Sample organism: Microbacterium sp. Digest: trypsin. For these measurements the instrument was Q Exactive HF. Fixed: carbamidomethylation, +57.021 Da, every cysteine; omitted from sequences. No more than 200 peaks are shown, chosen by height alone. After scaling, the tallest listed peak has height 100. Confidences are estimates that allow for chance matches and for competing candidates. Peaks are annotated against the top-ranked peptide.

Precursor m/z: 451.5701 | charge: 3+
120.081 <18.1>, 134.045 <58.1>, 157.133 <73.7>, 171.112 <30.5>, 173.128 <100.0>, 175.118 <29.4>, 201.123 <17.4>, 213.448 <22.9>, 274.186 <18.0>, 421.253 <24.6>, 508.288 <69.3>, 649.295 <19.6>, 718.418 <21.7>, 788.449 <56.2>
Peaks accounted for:
m/z 175.118: y1
m/z 274.186: y2
m/z 421.253: y3
m/z 508.288: y4
m/z 649.295: b5
m/z 120.081: imm. F
Sequence: TFRDEPVSFVR
Confidence: high
Alternative assignments: none close
Mods: none
Molecular formula: C61H93N17O18
Mass error: +0.0 ppm
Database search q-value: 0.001
Neutral mass: 1351.688 Da
Residues whose order the peaks leave open: T1-E5, P6-V7